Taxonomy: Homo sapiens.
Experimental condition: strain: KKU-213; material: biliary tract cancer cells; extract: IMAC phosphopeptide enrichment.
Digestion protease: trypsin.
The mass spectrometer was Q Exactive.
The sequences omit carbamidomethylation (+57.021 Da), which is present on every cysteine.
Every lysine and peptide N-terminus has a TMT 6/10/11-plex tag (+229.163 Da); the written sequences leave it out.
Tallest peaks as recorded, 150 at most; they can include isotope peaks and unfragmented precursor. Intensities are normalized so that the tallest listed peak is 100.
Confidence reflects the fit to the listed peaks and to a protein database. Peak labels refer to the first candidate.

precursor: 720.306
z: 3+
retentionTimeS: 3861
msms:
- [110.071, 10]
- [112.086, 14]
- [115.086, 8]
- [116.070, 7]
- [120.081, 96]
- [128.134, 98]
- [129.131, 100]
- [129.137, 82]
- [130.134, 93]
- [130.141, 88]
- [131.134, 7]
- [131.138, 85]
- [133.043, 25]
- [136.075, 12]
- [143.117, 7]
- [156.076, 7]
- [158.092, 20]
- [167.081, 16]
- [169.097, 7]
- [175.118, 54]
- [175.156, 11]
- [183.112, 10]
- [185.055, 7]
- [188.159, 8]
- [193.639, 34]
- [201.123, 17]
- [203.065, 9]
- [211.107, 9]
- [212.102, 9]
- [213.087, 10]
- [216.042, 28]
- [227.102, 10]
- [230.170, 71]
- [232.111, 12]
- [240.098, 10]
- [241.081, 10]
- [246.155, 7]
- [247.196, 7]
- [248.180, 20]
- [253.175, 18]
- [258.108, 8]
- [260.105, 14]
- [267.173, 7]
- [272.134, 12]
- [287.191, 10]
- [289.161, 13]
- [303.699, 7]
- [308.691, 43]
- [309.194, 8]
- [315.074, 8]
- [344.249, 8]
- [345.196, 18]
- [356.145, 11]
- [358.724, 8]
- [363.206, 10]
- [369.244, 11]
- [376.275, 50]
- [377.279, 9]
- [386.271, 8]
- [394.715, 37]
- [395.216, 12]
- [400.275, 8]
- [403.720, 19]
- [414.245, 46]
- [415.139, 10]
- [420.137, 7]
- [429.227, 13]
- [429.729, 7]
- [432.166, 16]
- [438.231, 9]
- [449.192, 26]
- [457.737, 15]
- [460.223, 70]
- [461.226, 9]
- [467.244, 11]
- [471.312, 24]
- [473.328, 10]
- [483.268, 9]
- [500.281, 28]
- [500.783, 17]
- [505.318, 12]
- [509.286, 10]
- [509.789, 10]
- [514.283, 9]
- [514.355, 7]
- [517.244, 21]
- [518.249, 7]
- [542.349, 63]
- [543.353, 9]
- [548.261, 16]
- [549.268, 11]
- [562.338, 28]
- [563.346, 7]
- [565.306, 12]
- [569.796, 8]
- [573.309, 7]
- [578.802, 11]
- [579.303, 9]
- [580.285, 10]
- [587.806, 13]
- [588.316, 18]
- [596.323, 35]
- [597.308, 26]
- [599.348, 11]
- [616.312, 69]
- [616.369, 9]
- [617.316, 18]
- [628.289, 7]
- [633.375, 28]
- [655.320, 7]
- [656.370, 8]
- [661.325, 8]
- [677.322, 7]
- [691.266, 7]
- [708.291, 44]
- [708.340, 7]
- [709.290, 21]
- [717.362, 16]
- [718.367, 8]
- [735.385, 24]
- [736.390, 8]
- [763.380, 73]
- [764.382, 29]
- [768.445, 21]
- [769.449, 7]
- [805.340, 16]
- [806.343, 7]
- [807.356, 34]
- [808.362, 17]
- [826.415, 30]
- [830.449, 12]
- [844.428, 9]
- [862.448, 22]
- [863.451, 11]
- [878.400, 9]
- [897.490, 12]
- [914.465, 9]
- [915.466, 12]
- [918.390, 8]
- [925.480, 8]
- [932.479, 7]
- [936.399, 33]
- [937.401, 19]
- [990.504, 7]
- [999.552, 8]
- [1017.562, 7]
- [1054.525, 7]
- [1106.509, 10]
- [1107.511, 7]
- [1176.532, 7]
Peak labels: 175.118 y1 +R, 289.161 y2 +N, 449.192 y3 +C, 548.261 y4 +V, 708.291 y5 +C, 807.356 y6 +V, 936.399 y7 +E, 1106.509 y9 +GI, 386.271 b1 +R, 193.639 b1 2+, 267.173 b2 2+ +F, 158.092 y1-NH3, 272.134 y2-NH3, 432.166 y3-NH3, 691.266 y5-NH3, 918.390 y7-H2O, 308.691 b3-H3PO4 2+, 394.715 b5-H3PO4 2+, 677.322 b10-H3PO4 2+, 420.137 int CVC, 112.086 R-NH3 immonium, 120.081 F immonium, 133.043 C(cam) immonium, 230.170 cleaved tag, 128.134 tag reporter, 129.131 tag reporter, 129.137 tag reporter, 130.134 tag reporter, 130.141 tag reporter, 131.134 tag reporter, 131.138 tag reporter, 309.194 b3-H3PO4 2+ isotope, 395.216 b5-H3PO4 2+ isotope, 549.268 y4 isotope, 709.290 y5 isotope, 808.362 y6 isotope, 937.401 y7 isotope, 1107.511 y9 isotope
Likeliest peptide: RFT[Phospho]GDS[Phospho]GIEVCVCNR - almost certain
Modified residues: phosphorylation on T3 and phosphorylation on S6
Elemental formula: C79[13C]4H138N25[15N]O33P2S2
Calculated monoisotopic mass: 2157.8941 Da
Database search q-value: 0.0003
From protein: WW domain binding protein 1-like (WBP1L, Q9NX94)
Location: 245-259
Order taken from the database: T3-S6, G7-I8